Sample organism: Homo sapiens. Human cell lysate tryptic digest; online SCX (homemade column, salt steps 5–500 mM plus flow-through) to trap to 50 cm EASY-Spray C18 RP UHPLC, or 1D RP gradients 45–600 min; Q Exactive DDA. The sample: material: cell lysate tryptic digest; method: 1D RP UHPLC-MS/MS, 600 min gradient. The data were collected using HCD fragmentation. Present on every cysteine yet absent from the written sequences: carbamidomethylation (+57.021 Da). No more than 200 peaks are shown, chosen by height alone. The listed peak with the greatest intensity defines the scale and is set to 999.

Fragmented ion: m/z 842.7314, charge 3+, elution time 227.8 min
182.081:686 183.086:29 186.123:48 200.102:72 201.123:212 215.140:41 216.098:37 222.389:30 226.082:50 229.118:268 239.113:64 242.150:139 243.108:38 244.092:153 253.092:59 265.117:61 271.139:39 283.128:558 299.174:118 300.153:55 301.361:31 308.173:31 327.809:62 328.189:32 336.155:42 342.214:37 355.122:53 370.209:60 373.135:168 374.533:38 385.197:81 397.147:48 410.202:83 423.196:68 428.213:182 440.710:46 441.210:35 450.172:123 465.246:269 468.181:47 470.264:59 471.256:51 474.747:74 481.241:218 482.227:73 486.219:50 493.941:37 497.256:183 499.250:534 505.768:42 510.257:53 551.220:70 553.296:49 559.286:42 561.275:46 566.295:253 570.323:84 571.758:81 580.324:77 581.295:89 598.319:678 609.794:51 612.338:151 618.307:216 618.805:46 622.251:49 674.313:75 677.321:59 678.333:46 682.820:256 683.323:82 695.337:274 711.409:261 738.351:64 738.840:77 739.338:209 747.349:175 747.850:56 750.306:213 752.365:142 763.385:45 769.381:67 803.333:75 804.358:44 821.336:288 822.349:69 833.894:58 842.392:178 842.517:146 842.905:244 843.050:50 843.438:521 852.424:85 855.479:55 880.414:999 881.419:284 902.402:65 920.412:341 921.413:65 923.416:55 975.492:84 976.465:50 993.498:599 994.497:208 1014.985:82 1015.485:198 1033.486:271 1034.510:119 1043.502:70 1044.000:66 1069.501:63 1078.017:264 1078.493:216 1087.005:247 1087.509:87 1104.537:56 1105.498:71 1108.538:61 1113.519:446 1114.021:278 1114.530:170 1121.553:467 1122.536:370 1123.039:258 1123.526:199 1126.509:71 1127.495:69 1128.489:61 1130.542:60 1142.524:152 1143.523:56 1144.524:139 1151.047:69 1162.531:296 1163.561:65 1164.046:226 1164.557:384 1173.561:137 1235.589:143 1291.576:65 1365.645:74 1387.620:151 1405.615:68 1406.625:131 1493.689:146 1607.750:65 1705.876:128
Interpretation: DLVHTEGQLQNEEIVAHDGSATY
Reliability: very strong, 99%
Modifications: none | Molecular formula: C107H164N30O41 | Monoisotopic mass: 2525.1670 Da | Matched intensity: 67% | Cleavages seen: 20 of 22 | Organism: Homo sapiens | Measured neutral mass: 2525.172 Da | Stretches of unproven order: D1-L2, H17-D18
Peak labels: 880.414 = b8, 182.081 = y1, 993.498 = b9, 283.128 = y2, 1121.553 = b10, 1113.519 = b21-H2O++, 1164.557 = b22-NH3++, 1122.536 = b21++, 920.412 = y9, 1162.531 = y11, 821.336 = y8, 881.419 = b8 iso1, 1114.021 = b21-H2O++ iso1, 695.337 = b6, 1033.486 = y10, 465.246 = b4, 229.118 = b2, 1078.017 = b20-H2O++, 1123.039 = b21++ iso1, 682.820 = b12++, 566.295 = b5, 1087.005 = b20++, 1164.046 = b22-H2O++, 618.307 = b11++, 1078.493 = b20-NH3++, 750.306 = y7, 201.123 = a2, 994.497 = b9 iso1, 1015.485 = y10-H2O, 497.256 = b9++, 428.213 = internal EGQL, 747.349 = b13++, 1114.530 = b21-H2O++ iso2, 373.135 = internal NEE, 244.092 = internal NE, 1387.620 = y13-H2O, 1493.689 = b13, 1235.589 = b11, 752.365 = b7, 242.150 = internal QL, 1144.524 = y11-H2O, 1034.510 = b19-H2O++, 1087.509 = b20++ iso1, 852.424 = a8, 975.492 = b9-H2O, 683.323 = b12++ iso1, 1014.985 = b18++, 738.840 = b13-NH3++, 803.333 = y8-H2O, 674.313 = b12-NH3++, 1043.502 = b19++, 1405.615 = y13, 423.196 = y4-H2O, 1044.000 = b19++ iso1, 902.402 = y9-H2O, 921.413 = y9 iso1, 1291.576 = y12, 239.113 = internal HT, 738.351 = b13-H2O++, 265.117 = y2-H2O, 370.209 = internal QLQ, 253.092 = internal HD, 677.321 = b6-H2O, 747.850 = b13++ iso1, 1104.537 = b10-NH3, 355.122 = internal NEE-H2O, 609.794 = b11-NH3++, 226.082 = internal NE-H2O, 486.219 = internal NEEI, 976.465 = b9-NH3, 397.147 = internal HDGS, 561.275 = b10++, 618.805 = b11++ iso1, 440.710 = b8++, 336.155 = y3-H2O, 243.108 = internal QN, 216.098 = internal GSA, 441.210 = b8++ iso1, 328.189 = b3, 308.173 = internal VAH, 183.086 = y1 iso1